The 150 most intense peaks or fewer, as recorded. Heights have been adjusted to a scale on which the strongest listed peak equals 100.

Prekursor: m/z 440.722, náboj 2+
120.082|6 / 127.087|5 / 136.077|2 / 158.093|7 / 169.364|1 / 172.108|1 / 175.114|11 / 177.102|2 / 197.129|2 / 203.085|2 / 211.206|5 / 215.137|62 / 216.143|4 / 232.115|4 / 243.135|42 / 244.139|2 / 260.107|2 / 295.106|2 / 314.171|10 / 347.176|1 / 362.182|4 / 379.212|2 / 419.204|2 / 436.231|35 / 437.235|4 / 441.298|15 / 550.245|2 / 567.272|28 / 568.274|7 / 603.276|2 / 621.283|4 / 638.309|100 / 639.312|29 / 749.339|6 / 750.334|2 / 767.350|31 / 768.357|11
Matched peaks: y3+ +FGR = 379.212 | y4+ +G = 436.231 | y5+ +M = 567.272 | y6+ +A = 638.309 | y7+ +E = 767.350 | b2+ +LE = 243.135 | b3+ +A = 314.171 | y1-NH3+ = 158.093 | y3-NH3+ = 362.182 | y4-NH3+ = 419.204 | y5-NH3+ = 550.245 | y6-NH3+ = 621.283 | y7-H2O+ = 749.339 | a2+ = 215.137 | int AM = 203.085 | int AMG = 260.107 | imm. F = 120.082 | b2+ isotope = 244.139 | y4+ isotope = 437.235 | y5+ isotope = 568.274 | y6+ isotope = 639.312 | y7+ isotope = 768.357
Candidates:
#1 LEAMGFGR, 0.99
Modified residues: none; Chemical formula: C38H61N11O11S; Calculated monoisotopic mass: 879.4273 Da; Cleavages seen: 5 of 7; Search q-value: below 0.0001; From protein: RepB, replication protein RepB (BruAb2_1139, Q576C6); Protein positions: 167-174

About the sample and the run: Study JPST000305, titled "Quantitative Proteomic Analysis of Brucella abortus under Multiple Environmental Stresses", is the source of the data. The biological source of the sample is Brucella abortus. Experimental condition: strain: 104-M; material: cells. The proteins underwent trypsin digestion. Data acquired on Q Exactive.